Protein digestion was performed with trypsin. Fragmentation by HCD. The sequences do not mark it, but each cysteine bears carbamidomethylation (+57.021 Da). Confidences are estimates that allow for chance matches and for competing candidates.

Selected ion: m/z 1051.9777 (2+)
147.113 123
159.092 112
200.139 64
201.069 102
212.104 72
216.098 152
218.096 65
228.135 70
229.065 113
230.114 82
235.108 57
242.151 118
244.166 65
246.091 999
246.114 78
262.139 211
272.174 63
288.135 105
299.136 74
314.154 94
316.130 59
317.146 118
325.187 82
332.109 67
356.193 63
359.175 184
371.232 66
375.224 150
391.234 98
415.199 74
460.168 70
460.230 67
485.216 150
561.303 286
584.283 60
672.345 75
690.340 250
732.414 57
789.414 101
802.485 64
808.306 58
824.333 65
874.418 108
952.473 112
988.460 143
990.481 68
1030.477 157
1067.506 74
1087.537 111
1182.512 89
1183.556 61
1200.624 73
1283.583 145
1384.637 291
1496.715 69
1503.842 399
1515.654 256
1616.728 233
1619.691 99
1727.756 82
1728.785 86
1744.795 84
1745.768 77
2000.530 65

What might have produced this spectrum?
1. MNIQTMTTDDYVEWLDK - confident

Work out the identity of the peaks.
147.113 y1 +K, 262.139 y2 +D, 375.224 y3 +L, 561.303 y4 +W, 690.340 y5 +E, 789.414 y6 +V, 952.473 y7 +Y, 1067.506 y8 +D, 1283.583 y10 +TD, 1384.637 y11 +T, 1515.654 y12 +M, 1616.728 y13 +T, 1744.795 y14 +Q, 246.091 b2 +MN, 359.175 b3 +I, 672.345 y5-H2O, 1727.756 y14-NH3, 229.065 b2-NH3, 218.096 a2, 200.139 internal-NI-CO, 212.104 internal-QT-H2O, 228.135 internal-NI, 230.114 internal-QT, 242.151 internal-IQ, 288.135 internal-EW-CO, 316.130 internal-EW, 332.109 internal-TDD, 356.193 internal-NIQ, 415.199 internal-VEW, 159.092 W immonium

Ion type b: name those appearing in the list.
b2 and b3.

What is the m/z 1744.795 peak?
The signal at m/z 1744.795 is annotated y14: the last 14 residues (QTMTTDDYVEWLDK), charge 1+.